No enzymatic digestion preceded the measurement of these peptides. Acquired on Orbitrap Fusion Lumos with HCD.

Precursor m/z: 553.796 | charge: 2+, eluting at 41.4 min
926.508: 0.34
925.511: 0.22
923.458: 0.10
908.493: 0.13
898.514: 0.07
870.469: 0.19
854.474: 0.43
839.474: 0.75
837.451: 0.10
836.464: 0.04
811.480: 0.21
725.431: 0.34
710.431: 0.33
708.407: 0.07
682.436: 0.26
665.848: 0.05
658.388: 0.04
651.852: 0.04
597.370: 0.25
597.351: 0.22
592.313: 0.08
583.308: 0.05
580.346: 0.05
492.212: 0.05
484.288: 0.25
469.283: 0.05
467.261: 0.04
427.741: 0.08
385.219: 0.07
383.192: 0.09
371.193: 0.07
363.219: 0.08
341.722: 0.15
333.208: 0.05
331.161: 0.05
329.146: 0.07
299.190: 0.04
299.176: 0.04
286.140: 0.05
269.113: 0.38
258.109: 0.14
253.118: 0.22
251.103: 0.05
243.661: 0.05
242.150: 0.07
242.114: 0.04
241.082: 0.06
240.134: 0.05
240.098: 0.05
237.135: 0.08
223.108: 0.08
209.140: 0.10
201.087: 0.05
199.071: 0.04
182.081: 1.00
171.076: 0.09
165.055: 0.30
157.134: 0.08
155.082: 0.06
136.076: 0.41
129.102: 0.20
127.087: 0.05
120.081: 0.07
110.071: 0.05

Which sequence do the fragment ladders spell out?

The precursor ion (m/z 553.796, charge 2+) has a neutral mass of 1105.577 Da.

b ladder as read from the N-terminus, with a proton (1.007) as the base:
b ion 385.219: +384.212 = an unresolved gap
b ion 484.288: +99.069 = V
b ion 597.370: +113.082 = L/I
b ion 725.431: +128.061 = Q
b ion 854.474: +129.043 = E
b ion 925.511: +71.037 = A
Remainder from the last b ion to MH+ minus water: 163.06 = Y

Together the steps give <384.212>VLQEAY, with each open stretch written as its mass. L is written for L/I.

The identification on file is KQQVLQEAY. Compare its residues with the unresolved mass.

384.212: KQQ, 384.212 by calculation
Peptide mass: 1105.577 Da (calculated).

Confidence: 99%
Assignments:
182.081  y1+
854.474  b7+
136.076  imm Y
725.431  b6+
484.288  b4+
597.370  b5+
253.118  y2+
925.511  b8+
258.109  internal QE
837.451  b7-NH3+
427.741  b7++
363.219  b6++
242.150  internal LQ
708.407  b6-NH3+
371.193  internal LQE
329.146  internal QEA
385.219  b3+
240.098  internal QE-H2O
240.134  b2-NH3+
201.087  internal EA
492.212  y4-H2O+
580.346  b5-NH3+
836.464  b7-H2O+
299.190  b5++
467.261  b4-NH3+
Probable co-eluting peptide: AIRQQIESY, charge 2, m/z 554.29; its peaks: y2+ 269.113, b5+ 597.351, b6+ 710.431, b7+ 839.474, y7+ 923.458, b8+ 926.508